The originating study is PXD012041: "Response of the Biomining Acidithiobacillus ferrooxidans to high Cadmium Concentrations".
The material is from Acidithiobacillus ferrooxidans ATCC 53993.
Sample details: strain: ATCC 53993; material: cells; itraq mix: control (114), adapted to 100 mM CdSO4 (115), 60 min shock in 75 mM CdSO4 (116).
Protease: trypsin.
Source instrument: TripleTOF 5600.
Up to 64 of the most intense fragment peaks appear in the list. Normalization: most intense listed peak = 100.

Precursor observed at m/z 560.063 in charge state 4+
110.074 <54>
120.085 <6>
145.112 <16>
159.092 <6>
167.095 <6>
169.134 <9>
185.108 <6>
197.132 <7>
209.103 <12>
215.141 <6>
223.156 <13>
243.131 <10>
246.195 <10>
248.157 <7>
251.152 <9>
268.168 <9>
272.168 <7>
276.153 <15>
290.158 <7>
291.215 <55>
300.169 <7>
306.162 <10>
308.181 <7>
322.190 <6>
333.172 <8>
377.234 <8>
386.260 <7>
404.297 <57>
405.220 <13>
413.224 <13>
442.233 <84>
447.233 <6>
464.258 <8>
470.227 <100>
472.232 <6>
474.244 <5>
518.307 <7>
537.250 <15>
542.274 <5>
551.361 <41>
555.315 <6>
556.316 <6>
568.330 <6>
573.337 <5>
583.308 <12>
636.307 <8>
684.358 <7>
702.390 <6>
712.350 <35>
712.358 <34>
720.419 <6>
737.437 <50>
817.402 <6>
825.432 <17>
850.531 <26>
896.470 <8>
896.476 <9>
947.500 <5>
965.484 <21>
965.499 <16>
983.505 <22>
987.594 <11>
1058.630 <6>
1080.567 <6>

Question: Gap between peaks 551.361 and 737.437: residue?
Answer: A gap of 186.076 fits tryptophan (W), residue mass 186.079.

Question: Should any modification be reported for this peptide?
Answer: Yes. Present: an iTRAQ 4-plex tag on the N-terminus and an iTRAQ 4-plex tag on K17.

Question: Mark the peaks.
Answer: [(110.074, "imm H"), (159.092, "imm W"), (209.103, "int(AH)"), (223.156, "int(HI-CO)"), (248.157, "a1"), (251.152, "int(HI)"), (276.153, "b1"), (291.215, "y1"), (300.169, "int(IW)"), (333.172, "b2"), (404.297, "y2"), (413.224, "b6^2"), (442.233, "a3"), (470.227, "b3"), (518.307, "int(PVAHI)"), (551.361, "y3"), (555.315, "a4"), (583.308, "b4"), (684.358, "a5"), (712.358, "b5"), (720.419, "y4-NH3"), (737.437, "y4"), (825.432, "b6"), (850.531, "y5"), (896.476, "b7"), (965.499, "b8-H2O"), (983.505, "b8"), (987.594, "y6"), (1058.630, "y7"), (1080.567, "b9")]

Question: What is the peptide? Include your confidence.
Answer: [iTRAQ4plex]-MGHIELASPVAHIWFLK[iTRAQ4plex]
Confidence: near certain, 99%

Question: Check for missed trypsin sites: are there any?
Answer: None present.